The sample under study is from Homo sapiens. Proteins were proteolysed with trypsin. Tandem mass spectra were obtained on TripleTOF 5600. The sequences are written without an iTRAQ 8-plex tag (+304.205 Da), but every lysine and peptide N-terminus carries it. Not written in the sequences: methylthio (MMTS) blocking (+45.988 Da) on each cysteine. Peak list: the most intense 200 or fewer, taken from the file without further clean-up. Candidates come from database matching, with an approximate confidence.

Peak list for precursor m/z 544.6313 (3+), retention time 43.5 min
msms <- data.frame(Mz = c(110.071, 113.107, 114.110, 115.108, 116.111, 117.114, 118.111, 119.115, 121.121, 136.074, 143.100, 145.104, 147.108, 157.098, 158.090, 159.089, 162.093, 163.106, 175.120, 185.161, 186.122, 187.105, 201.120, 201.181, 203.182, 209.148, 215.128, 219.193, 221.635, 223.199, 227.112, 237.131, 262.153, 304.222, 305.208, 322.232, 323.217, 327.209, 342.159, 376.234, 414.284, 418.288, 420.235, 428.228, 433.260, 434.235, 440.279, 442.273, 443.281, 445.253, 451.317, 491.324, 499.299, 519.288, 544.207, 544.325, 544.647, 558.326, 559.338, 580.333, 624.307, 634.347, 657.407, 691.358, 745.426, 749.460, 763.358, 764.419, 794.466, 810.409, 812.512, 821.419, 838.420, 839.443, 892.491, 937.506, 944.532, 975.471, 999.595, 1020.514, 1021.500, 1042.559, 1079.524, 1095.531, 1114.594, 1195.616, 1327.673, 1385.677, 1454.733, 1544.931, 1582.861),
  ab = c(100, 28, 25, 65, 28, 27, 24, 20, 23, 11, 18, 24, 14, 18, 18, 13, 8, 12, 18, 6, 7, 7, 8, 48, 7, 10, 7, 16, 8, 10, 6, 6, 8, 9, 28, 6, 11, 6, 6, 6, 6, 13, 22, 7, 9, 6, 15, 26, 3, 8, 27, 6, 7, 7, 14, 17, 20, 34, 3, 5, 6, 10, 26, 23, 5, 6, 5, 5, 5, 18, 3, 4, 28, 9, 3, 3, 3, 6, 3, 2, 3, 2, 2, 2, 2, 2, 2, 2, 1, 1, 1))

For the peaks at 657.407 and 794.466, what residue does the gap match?
With a residue mass of 137.059, histidine (H) matches the gap of 137.059.

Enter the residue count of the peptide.
Residues: 12.

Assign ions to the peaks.
175.120 [y1], 445.253 [y4], 558.326 [y5], 657.407 [y6], 794.466 [y7], 420.235 [b1], 634.347 [b3], 691.358 [b4], 838.420 [b5], 975.471 [b6], 158.090 [y1-17], 428.228 [y4-17], 1195.616 [y11-17], 491.324 [a2], 342.159 [internal GFH], 110.071 [immonium H], 113.107 [reporter ion], 114.110 [reporter ion], 115.108 [reporter ion], 116.111 [reporter ion], 117.114 [reporter ion], 118.111 [reporter ion], 119.115 [reporter ion], 121.121 [reporter ion]

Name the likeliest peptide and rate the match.
DVDGFHVINVGR - 99%

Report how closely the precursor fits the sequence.
The theoretical m/z is 544.6317, which gives an error of -0.8 ppm.

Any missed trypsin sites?
None present.